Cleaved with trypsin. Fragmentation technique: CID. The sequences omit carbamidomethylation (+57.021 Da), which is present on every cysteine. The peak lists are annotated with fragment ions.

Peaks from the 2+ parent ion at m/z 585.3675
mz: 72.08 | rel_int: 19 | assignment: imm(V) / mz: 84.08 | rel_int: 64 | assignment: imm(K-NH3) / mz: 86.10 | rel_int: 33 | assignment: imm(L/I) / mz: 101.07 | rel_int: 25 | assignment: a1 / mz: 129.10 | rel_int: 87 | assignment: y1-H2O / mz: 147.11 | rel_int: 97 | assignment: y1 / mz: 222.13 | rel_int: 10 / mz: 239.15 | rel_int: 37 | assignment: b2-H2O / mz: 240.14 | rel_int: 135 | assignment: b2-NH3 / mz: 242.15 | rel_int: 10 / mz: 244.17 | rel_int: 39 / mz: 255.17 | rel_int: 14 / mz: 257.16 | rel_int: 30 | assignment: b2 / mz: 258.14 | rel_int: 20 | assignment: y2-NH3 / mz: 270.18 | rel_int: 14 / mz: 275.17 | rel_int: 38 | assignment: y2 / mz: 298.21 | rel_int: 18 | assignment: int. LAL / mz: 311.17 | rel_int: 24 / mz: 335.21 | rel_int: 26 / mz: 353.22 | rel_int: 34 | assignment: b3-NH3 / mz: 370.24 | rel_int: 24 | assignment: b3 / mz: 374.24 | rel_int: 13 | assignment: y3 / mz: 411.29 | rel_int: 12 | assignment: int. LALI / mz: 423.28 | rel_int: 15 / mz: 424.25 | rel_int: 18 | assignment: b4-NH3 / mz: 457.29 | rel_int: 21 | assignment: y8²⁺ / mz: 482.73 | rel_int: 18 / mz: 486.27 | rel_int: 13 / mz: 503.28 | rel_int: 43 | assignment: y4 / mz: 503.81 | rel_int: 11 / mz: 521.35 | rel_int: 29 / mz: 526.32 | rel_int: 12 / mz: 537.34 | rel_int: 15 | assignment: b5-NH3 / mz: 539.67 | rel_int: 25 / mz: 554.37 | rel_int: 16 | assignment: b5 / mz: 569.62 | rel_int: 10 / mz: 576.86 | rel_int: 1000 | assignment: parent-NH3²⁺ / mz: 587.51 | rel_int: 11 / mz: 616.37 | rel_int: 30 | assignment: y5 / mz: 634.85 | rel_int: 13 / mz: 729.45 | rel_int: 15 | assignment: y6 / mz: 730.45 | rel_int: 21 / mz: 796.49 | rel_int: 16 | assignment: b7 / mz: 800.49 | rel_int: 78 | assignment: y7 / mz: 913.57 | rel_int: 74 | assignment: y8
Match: QKLALIEVQK
Estimated probability: 99%
Could also be: n/a
Theoretical neutral mass: 1168.7180 Da; Share of listed intensity explained: 86%; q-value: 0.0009